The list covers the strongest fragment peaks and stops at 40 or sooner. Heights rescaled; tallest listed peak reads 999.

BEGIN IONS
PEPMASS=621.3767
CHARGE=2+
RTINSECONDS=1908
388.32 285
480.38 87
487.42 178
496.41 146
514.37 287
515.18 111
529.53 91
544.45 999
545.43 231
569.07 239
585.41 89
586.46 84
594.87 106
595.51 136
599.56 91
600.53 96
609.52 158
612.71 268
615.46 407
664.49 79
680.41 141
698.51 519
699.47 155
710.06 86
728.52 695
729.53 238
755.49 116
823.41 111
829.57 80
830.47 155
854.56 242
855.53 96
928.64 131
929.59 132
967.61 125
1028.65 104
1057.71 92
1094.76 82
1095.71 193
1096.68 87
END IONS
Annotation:
  388.32 y3
  487.42 y4
  544.45 y5
  615.46 y6
  728.52 y7
  928.64 y9
  1057.71 y10
  529.53 y10²⁺
  514.37 b5
  698.51 b7
  755.49 b8
  854.56 b9
  967.61 b10
  1095.71 b11
  496.41 b5-H2O
  609.52 b6-H2O
  680.41 b7-H2O
  612.71 precursor-H2O²⁺
  515.18 b5 iso1
  545.43 y5 iso1
  699.47 b7 iso1
  729.53 y7 iso1
  855.53 b9 iso1
  1096.68 b11 iso1
Best candidate: LAESLIAGVLQK - 0.99
Explained intensity: 77%

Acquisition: The specimen is from Eubacterium limosum. Digested with trypsin. Instrument = Orbitrap Fusion. Fragment tolerance: 0.5 m/z.